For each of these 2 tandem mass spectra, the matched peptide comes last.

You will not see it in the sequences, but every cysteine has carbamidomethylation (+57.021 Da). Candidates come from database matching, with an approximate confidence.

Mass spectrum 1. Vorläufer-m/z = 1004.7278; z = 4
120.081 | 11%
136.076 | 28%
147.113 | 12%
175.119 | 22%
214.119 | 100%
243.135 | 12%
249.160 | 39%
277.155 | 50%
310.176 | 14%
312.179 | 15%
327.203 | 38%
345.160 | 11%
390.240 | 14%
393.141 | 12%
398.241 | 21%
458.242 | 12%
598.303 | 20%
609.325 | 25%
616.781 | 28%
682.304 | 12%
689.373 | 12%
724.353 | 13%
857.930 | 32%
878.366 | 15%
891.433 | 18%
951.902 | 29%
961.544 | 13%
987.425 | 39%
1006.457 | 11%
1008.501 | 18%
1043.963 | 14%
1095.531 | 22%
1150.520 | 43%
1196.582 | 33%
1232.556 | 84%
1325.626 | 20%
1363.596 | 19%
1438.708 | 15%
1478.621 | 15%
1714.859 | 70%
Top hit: [+43.0058]-LVATNLFGRGMDIERVNIAFNYDMPEDSDTYLHR
Est. probability: 90%
Close rivals: -
Formula: C175H267N49O56S2; Measured neutral mass: 4014.882 Da
Ion assignments:
120.081 immonium F
136.076 immonium Y
175.119 y1
214.119 int VN
243.135 int IE
249.160 int YL-CO
277.155 int YL
312.179 y2
327.203 b3
393.141 int NYD
398.241 int VNIA
616.781 y10++
682.304 y11++
689.373 y5
878.366 y14++
891.433 y7
951.902 y15++
987.425 y16++
1006.457 y8
1043.963 y17++
1150.520 y19++
1232.556 y10
1363.596 y11
1478.621 y12

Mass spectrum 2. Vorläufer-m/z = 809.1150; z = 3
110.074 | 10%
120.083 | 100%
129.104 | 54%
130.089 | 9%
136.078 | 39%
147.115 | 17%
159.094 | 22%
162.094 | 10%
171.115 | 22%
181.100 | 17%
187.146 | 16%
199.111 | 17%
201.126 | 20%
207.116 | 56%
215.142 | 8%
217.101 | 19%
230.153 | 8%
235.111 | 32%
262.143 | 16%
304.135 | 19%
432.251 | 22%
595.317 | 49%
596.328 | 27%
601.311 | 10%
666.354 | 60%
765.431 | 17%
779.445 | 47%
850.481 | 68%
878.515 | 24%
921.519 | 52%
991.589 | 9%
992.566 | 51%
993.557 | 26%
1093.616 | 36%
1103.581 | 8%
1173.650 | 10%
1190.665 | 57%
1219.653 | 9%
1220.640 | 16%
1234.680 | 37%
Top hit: [+42.0106]-AGLNVLRIINEPTAAAIAYGLDK
Est. probability: 90%
Close rivals: -
Formula: C109H181N29O33; Measured neutral mass: 2424.323 Da
Ion assignments:
129.104 y1-H2O
130.089 y1-NH3
136.078 immonium Y
147.115 y1
262.143 y2
432.251 y4
595.317 y5
666.354 y6
779.445 y7
850.481 y8
921.519 y9
992.566 y10
1093.616 y11
1190.665 y12

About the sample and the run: Sample organism: Homo sapiens. Fragmented by HCD.